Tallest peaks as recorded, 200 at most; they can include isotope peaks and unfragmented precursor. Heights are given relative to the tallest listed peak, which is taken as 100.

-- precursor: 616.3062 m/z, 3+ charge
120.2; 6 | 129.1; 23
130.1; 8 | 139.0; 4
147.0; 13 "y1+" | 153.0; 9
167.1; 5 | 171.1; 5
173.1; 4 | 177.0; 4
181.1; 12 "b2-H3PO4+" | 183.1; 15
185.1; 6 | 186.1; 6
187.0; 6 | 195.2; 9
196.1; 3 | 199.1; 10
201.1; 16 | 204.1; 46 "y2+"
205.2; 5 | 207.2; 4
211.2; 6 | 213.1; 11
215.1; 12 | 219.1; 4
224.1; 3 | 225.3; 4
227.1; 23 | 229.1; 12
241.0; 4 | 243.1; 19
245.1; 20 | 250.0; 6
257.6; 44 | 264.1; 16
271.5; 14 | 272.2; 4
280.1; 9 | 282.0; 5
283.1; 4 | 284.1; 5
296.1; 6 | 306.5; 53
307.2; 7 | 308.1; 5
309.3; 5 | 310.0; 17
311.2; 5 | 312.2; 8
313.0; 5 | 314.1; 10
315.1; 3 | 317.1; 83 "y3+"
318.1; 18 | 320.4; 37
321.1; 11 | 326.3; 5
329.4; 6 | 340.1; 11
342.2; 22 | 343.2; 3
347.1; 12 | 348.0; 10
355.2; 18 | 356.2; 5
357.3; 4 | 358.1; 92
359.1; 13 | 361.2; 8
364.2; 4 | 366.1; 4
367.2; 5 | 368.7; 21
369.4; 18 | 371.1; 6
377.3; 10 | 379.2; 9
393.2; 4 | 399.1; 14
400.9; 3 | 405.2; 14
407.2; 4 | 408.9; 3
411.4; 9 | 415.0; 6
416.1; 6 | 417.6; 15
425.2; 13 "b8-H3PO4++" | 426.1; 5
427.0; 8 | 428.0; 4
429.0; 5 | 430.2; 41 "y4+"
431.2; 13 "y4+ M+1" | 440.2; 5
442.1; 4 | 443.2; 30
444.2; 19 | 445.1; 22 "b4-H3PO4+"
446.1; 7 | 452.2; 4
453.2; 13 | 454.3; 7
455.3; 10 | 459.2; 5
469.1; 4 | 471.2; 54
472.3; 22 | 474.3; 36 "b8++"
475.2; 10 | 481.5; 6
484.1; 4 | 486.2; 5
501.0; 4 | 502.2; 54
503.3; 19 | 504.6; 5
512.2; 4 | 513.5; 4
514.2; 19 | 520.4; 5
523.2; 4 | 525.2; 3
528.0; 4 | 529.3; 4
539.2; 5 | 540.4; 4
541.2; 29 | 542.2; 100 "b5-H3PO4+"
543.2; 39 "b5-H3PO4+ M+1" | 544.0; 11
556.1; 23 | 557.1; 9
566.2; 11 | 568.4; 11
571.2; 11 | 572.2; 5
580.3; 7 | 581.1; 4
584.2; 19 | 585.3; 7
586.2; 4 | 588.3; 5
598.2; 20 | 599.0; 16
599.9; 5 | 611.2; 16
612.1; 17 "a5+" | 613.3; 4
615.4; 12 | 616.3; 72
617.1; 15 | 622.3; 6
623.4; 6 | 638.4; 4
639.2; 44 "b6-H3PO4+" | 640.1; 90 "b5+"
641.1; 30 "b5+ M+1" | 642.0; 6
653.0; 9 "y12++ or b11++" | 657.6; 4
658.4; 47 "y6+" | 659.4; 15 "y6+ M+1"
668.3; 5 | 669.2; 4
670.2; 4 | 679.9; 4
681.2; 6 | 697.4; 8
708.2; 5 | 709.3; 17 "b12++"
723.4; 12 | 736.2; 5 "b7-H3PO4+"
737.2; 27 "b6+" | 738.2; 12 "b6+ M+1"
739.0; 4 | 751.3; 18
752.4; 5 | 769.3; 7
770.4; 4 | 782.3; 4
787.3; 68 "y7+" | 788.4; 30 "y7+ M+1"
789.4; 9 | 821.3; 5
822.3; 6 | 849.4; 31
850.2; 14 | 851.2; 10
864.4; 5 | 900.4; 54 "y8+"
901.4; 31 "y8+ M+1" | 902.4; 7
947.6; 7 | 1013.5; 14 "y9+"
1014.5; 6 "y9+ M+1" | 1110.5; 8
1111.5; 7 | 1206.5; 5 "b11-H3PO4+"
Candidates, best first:
- T(+79.97)PS(+79.97)PPPPILEDIILGK	almost certain
Calculated mass: 1845.8930 Da | Taxon: Mus musculus

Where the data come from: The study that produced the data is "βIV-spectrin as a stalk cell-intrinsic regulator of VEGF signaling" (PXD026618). Organism(s): Mus musculus. Recorded for this sample: material: endothelial cells; extract: phosphopeptide enrichment, TiO2. Data were collected on Orbitrap Fusion Lumos. Fragment masses are of low resolution, good to about 0.5 m/z.